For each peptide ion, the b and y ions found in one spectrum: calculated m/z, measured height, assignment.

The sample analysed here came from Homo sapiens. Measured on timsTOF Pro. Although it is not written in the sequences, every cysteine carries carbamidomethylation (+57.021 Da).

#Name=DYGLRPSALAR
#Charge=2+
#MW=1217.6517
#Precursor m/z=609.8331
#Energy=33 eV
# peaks
279.098; 39% <b2>,
336.119; 100% <b3>,
449.203; 83% <b4>,
605.304; 79% <b5>,
614.362; 76% <y6>,
789.389; 33% <b7>,
860.426; 50% <b8>,
973.510; 82% <b9>,
1044.547; 46% <b10>
//

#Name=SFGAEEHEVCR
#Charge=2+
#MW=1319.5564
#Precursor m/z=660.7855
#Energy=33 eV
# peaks
292.129; 100% <b3>,
434.218; 65% <y3>,
563.261; 90% <y4>,
621.251; 23% <b6>,
700.320; 27% <y5>,
829.362; 28% <y6>,
887.353; 50% <b8>,
958.405; 57% <y7>,
1029.442; 41% <y8>,
1086.463; 76% <y9>
//

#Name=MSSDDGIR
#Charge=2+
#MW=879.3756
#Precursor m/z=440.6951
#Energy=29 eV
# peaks
345.224; 100% <y3>,
460.251; 55% <y4>,
575.278; 64% <y5>,
662.310; 62% <y6>,
749.342; 35% <y7>
//

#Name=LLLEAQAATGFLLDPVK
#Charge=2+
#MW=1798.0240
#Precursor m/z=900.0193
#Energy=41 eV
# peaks
227.175; 78% <b2>,
340.259; 92% <b3>,
343.234; 56% <y3>,
469.302; 75% <b4>,
540.339; 64% <b5>,
571.345; 44% <y5>,
668.398; 51% <b6>,
684.429; 50% <y6>,
739.435; 48% <b7>,
810.472; 40% <b8>,
831.497; 82% <y7>,
888.519; 80% <y8>,
989.567; 77% <y9>,
1060.604; 100% <y10>,
1131.641; 54% <y11>,
1228.694; 27% <b12>,
1259.699; 27% <y12>,
1330.737; 44% <y13>,
1459.779; 61% <y14>,
1572.863; 20% <y15>
//

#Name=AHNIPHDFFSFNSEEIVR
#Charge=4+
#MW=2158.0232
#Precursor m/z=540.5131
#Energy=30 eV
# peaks
209.103; 28% <b2>,
387.271; 34% <y3>,
393.188; 56% <b7^2>,
466.722; 48% <b8^2>,
516.314; 100% <y4>,
533.283; 71% <b5>,
540.257; 46% <b9^2>,
583.773; 44% <b10^2>,
645.357; 50% <y5>,
657.307; 51% <b11^2>,
670.342; 58% <b6>,
714.328; 38% <b12^2>,
732.389; 30% <y6>,
757.844; 26% <b13^2>,
785.369; 45% <b7>,
846.432; 29% <y7>,
932.437; 33% <b8>
//

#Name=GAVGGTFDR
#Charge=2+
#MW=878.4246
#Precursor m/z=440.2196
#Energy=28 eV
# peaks
437.214; 54% <y3>,
538.262; 32% <y4>,
595.283; 100% <y5>,
652.305; 66% <y6>,
751.373; 45% <y7>
//

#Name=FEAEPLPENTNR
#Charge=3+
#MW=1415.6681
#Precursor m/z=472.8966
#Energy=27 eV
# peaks
365.678; 72% <y6^2>,
633.295; 29% <y5>,
635.307; 59% <y11^2>,
687.335; 52% <b6>,
730.348; 100% <y6>,
1027.473; 22% <b9>
//

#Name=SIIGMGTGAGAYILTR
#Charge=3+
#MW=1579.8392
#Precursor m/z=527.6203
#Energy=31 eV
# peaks
314.207; 20% <b3>,
333.203; 16% <y5^2>,
371.229; 26% <b4>,
389.251; 45% <y3>,
502.269; 30% <b5>,
502.335; 37% <y4>,
660.339; 20% <b7>,
665.398; 100% <y5>,
717.360; 19% <b8>,
736.435; 6% <y6>,
788.397; 9% <b9>,
793.457; 31% <y7>,
845.419; 20% <b10>,
864.494; 16% <y8>,
916.456; 18% <b11>,
921.515; 10% <y9>,
1022.563; 11% <y10>,
1079.584; 10% <y11>,
1192.603; 11% <b13>,
1267.646; 2% <y13>
//